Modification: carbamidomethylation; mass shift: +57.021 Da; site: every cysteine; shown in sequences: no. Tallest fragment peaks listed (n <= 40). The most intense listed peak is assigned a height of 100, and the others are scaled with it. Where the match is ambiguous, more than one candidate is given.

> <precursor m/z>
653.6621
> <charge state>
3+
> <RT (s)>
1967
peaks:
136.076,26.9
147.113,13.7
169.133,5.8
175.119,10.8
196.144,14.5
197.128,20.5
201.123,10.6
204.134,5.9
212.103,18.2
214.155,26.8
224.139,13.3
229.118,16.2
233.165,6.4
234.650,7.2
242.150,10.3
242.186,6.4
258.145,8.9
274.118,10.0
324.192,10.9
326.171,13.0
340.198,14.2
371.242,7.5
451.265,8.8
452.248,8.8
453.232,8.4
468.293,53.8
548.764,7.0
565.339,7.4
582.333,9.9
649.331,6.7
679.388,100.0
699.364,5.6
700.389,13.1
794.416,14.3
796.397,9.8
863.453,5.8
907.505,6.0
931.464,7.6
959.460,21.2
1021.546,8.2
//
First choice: RLDTYFYHYPLDVEK
Reliability: 0.90
Modifications: none; Elemental formula: C93H131N21O26; Calculated monoisotopic mass: 1957.9574 Da; Mass error: +3.6 ppm; Intensity explained: 21%; Cleavages seen: 6 of 14; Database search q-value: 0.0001; Precursor neutral mass: 1957.964 Da
Labelled peaks: 136.08 -> immonium Y, 147.11 -> y1+, 258.15 -> y2-H2O+, 548.76 -> b8++, 649.33 -> b5+, 700.39 -> y6+, 796.40 -> b6+, 863.45 -> y7+, 931.46 -> a7+, 959.46 -> b7+

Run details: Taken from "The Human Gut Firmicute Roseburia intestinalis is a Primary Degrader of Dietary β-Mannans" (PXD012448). Organism(s): Roseburia intestinalis L1-82. The sample: strain: L1-82; genome: PRJNA30005; medium: YCFA with 0.5% glucose; time: mid-exponential phase. Enzymatic digestion was performed using trypsin. For these measurements the instrument was Q Exactive and fragmentation was done by HCD.